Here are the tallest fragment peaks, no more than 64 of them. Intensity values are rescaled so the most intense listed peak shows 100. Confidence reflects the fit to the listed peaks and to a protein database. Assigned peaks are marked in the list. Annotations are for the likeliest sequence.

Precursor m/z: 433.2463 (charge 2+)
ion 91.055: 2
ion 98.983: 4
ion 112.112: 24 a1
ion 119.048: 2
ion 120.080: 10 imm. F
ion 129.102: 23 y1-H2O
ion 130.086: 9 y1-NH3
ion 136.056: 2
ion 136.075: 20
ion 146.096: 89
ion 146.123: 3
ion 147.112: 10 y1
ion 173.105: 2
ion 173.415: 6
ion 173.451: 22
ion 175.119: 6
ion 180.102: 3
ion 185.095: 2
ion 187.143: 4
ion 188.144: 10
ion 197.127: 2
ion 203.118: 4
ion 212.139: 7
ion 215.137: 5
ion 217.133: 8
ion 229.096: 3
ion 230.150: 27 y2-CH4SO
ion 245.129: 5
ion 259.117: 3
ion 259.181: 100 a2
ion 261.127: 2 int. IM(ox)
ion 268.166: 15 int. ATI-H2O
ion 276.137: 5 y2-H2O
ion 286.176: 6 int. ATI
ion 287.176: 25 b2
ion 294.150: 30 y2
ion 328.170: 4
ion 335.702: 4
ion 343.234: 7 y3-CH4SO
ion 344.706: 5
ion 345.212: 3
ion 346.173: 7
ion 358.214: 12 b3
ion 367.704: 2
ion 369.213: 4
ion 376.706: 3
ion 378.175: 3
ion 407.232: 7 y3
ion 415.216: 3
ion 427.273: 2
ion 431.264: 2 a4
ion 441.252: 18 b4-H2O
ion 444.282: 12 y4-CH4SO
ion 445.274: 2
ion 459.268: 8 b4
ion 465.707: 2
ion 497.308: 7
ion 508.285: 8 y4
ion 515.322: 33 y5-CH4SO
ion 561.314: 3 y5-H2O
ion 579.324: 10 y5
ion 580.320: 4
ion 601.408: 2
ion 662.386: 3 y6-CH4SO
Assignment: (+26)-LFATIM(ox)K
Probability: 90%
Modifications: an acetaldehyde adduct on the N-terminus and oxidation on M6 | Monoisotopic mass: 864.4779 Da | Share of listed intensity explained: 60% | Bonds covered: 5 of 6 | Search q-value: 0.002 | Taxon: Fusobacterium nucleatum | Neutral mass: 864.478 Da

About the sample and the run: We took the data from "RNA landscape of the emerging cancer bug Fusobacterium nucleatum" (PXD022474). The specimen is from Fusobacterium nucleatum subsp. nucleatum ATCC 23726. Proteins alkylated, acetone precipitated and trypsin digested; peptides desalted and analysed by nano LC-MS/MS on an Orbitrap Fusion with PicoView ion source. Conditions of this sample: strain: ATCC 23726. Proteins were cut into peptides with trypsin. Instrument: Orbitrap Fusion; fragmentation: HCD.